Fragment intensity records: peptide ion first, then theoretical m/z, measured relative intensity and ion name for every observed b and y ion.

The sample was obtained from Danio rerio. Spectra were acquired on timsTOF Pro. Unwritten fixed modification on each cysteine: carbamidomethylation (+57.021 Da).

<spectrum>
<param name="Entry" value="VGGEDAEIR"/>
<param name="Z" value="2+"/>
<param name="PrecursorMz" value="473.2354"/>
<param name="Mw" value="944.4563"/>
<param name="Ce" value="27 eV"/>
<mz_array>214.119 288.203 417.246 458.188 488.283 603.310 732.352 789.374 846.395</mz_array>
<intensity_array>34 37 70 23 100 97 23 23 37</intensity_array>
<label>"b3" "y2" "y3" "b5" "y4" "y5" "y6" "y7" "y8"</label>
</spectrum>

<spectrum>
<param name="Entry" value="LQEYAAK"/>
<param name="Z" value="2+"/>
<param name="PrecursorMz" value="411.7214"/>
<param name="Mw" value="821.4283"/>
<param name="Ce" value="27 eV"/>
<mz_array>218.150 242.150 289.187 452.250 581.293 709.352</mz_array>
<intensity_array>35 49 100 69 22 22</intensity_array>
<label>"y2" "b2" "y3" "y4" "y5" "y6"</label>
</spectrum>

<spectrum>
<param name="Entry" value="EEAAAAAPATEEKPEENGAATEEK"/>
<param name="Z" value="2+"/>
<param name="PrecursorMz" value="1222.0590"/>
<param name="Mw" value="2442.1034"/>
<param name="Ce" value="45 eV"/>
<mz_array>259.092 276.155 330.130 401.167 405.198 472.204 506.246 543.241 577.283 614.278 648.320 705.341 883.416</mz_array>
<intensity_array>76 100 39 81 78 32 75 15 75 56 66 69 39</intensity_array>
<label>"b2" "y2" "b3" "b4" "y3" "b5" "y4" "b6" "y5" "b7" "y6" "y7" "b10"</label>
</spectrum>

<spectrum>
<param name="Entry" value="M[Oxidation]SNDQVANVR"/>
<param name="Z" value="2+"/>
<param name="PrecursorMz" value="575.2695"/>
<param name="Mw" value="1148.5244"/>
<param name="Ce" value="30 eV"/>
<mz_array>349.118 388.230 459.267 464.145 558.336 592.203 686.394 691.272 762.309 801.421 876.352 915.464 1002.496</mz_array>
<intensity_array>41 29 97 46 53 34 44 26 28 100 12 9 22</intensity_array>
<label>"b3" "y3" "y4" "b4" "y5" "b5" "y6" "b6" "b7" "y7" "b8" "y8" "y9"</label>
</spectrum>

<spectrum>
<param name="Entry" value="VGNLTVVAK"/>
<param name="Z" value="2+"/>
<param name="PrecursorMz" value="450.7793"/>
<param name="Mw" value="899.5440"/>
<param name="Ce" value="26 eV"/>
<mz_array>218.150 271.140 317.218 416.287 485.272 517.334 584.340 630.419 744.461 801.483</mz_array>
<intensity_array>64 13 58 58 100 82 45 95 49 75</intensity_array>
<label>"y2" "b3" "y3" "y4" "b5" "y5" "b6" "y6" "y7" "y8"</label>
</spectrum>

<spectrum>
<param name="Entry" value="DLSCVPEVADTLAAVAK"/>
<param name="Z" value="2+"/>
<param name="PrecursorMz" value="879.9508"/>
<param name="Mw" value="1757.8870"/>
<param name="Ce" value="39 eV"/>
<mz_array>218.150 229.118 316.150 317.218 388.255 459.293 476.181 572.377 575.249 672.302 673.424 788.451 801.345 859.488 900.413 958.557 971.450 1087.599 1184.652</mz_array>
<intensity_array>19 46 53 34 8 22 100 27 51 34 47 9 49 83 10 20 65 31 60</intensity_array>
<label>"y2" "b2" "b3" "y3" "y4" "y5" "b4" "y6" "b5" "b6" "y7" "y8" "b7" "y9" "b8" "y10" "b9" "y11" "y12"</label>
</spectrum>

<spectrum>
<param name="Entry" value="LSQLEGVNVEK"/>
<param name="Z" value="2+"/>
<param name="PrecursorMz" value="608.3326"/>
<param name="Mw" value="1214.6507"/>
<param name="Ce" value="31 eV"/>
<mz_array>201.123 276.155 329.182 375.224 442.266 489.267 571.309 588.335 628.330 645.357 727.398 774.399 887.483 940.510 1015.542 1102.574</mz_array>
<intensity_array>75 59 100 51 51 59 24 22 13 30 56 44 63 40 38 57</intensity_array>
<label>"b2" "y2" "b3" "y3" "b4" "y4" "b5" "y5" "b6" "y6" "b7" "y7" "y8" "b9" "y9" "y10"</label>
</spectrum>

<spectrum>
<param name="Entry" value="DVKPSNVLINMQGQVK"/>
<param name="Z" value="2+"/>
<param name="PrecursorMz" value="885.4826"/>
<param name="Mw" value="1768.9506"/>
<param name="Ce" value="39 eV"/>
<mz_array>343.198 374.240 431.261 440.250 527.282 559.320 690.360 740.394 804.403 853.478 917.487 966.562 1030.571 1080.605 1129.640 1243.683 1427.767</mz_array>
<intensity_array>44 38 25 100 51 12 44 58 42 45 13 31 53 61 48 26 13</intensity_array>
<label>"b3" "y3" "y4" "b4" "b5" "y5" "y6" "b7" "y7" "b8" "y8" "b9" "y9" "b10" "y10" "y11" "y13"</label>
</spectrum>

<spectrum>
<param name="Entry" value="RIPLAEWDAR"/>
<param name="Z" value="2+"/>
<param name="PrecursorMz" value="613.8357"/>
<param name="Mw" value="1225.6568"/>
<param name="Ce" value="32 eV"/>
<mz_array>246.156 270.192 480.329 547.262 551.366 676.305 680.409 747.342 860.426 866.488 957.479 981.515 1052.552 1070.563</mz_array>
<intensity_array>67 81 67 65 57 51 33 67 32 14 100 82 14 64</intensity_array>
<label>"y2" "b2" "b4" "y4" "b5" "y5" "b6" "y6" "y7" "b7" "y8" "b8" "b9" "y9"</label>
</spectrum>

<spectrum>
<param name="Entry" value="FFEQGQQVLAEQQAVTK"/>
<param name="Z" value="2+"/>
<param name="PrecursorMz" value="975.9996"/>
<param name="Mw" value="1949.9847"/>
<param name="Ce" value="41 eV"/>
<mz_array>248.160 295.144 347.229 418.266 424.187 546.325 552.245 609.267 674.383 737.325 803.426 865.384 874.463 964.452 987.547 1086.615 1214.674 1342.733 1399.754 1604.770</mz_array>
<intensity_array>70 64 96 70 48 51 100 84 27 66 36 81 37 64 52 28 18 21 27 15</intensity_array>
<label>"y2" "b2" "y3" "y4" "b3" "y5" "b4" "b5" "y6" "b6" "y7" "b7" "y8" "b8" "y9" "y10" "y11" "y12" "y13" "b14"</label>
</spectrum>

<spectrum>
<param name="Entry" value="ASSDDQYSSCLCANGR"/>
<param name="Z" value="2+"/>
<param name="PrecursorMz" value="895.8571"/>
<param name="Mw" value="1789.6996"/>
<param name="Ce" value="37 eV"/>
<mz_array>232.140 246.108 346.183 361.135 417.220 476.162 577.251 604.221 690.335 767.284 850.366 854.316 937.398 941.348 1024.430 1101.379 1187.493 1214.463 1315.552 1374.494 1559.574</mz_array>
<intensity_array>39 27 87 24 56 50 96 74 95 68 37 18 50 7 100 39 35 10 8 19 7</intensity_array>
<label>"y2" "b3" "y3" "b4" "y4" "b5" "y5" "b6" "y6" "b7" "y7" "b8" "y8" "b9" "y9" "b10" "y10" "b11" "y11" "b12" "b14"</label>
</spectrum>

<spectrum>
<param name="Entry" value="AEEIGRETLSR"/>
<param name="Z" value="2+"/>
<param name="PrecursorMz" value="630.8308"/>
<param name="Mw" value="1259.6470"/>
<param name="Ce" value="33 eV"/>
<mz_array>201.087 262.151 330.130 375.235 443.214 476.283 500.235 605.325 656.336 761.426 785.379 818.448 886.427 931.532 999.511 1060.575 1086.543</mz_array>
<intensity_array>10 16 100 20 4 48 3 38 12 2 7 6 7 7 12 7 15</intensity_array>
<label>"b2" "y2" "b3" "y3" "b4" "y4" "b5" "y5" "b6" "y6" "b7" "y7" "b8" "y8" "b9" "y9" "b10"</label>
</spectrum>